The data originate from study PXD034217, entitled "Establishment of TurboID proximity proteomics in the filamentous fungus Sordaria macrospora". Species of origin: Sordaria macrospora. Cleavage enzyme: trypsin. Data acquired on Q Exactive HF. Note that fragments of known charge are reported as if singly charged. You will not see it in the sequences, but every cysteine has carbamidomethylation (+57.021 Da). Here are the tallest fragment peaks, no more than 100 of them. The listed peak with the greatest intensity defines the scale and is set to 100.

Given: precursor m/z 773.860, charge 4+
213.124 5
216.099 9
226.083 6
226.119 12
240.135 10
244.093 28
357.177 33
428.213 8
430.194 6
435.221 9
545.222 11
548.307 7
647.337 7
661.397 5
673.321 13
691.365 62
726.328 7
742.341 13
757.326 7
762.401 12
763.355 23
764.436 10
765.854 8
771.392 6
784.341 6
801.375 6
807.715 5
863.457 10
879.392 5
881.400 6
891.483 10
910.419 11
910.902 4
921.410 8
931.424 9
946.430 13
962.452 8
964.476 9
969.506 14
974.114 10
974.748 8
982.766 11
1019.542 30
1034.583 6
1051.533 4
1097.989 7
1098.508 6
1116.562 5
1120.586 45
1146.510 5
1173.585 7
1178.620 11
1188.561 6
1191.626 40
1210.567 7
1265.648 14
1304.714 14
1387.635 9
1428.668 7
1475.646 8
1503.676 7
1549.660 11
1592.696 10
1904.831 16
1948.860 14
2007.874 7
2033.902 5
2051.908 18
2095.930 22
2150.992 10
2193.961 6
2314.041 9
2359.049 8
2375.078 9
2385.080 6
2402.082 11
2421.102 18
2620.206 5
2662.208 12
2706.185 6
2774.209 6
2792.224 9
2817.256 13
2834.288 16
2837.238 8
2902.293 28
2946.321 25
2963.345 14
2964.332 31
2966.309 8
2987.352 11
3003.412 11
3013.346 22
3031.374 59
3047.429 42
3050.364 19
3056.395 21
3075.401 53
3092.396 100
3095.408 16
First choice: KEGDDKPQVFENIVSESTSTTAPTSSATK with a calcium ion in place of two protons (+37.947 Da); the site is not settled
Posterior probability: 90%
Other possibilities: none
Protein match: Uncharacterized protein (SMACR_01282, A0A8S8ZXI4); Position in protein: 585-613
Interpreted peaks:
691.365  y7
762.401  y8
863.457  y9
964.476  y10
1051.533  y11
1592.696  y16
910.419  y18^2
1948.860  y19
2095.930  y20
1097.989  y21^2
1210.567  y23^2
2964.332  y28
430.194  b4
545.222  b5
673.321  b6
1387.635  b12
2402.082  b22
801.375  b22^3
2774.209  b26
2946.321  b28
982.766  b28^3
1475.646  y15-H2O
2817.256  y27-H2O
240.135  b2-H2O
881.400  b8-NH3
2314.041  b21-NH3
2385.080  b22-NH3
357.177  internal ENI